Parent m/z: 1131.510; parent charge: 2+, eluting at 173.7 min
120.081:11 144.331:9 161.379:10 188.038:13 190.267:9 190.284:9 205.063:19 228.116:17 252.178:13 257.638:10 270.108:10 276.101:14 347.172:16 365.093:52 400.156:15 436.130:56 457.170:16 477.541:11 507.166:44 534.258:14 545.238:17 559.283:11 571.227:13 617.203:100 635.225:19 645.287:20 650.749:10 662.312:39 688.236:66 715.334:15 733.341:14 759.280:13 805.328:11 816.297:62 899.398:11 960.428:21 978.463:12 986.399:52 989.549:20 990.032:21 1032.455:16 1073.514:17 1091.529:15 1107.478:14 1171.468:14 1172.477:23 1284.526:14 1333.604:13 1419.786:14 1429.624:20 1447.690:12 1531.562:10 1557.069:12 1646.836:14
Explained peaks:
120.081 → F immonium
205.063 → internal-GM[+15.9949]
276.101 → internal-GM[+15.9949]A
347.172 → b3
365.093 → internal-C[+57.0215]GM[+15.9949]
400.156 → y3
436.130 → internal-AC[+57.0215]GM[+15.9949]
457.170 → y4
545.238 → b5-H2O
617.203 → y5
645.287 → b6-NH3
662.312 → b6
688.236 → y6
715.334 → b7-H2O
733.341 → b7
759.280 → y7
816.297 → y8
960.428 → b10-H2O
978.463 → b10
986.399 → y10
1073.514 → b11-H2O
1091.529 → b11
1107.478 → y12-CH4SO
1171.468 → y12
Best match: QAFTDVATGSLGQGLGAAC[+57.0215]GM[+15.9949]AY
Assignment confidence: near certain
Elemental formula: C95H148N26O34S2; Monoisotopic mass: 2261.0093 Da; Backbone bonds with an ion: 12 of 22; Protein: Transketolase (TKT, P29401); Residues: 115-137

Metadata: Sample origin: Homo sapiens. The spectra were recorded with HCD fragmentation.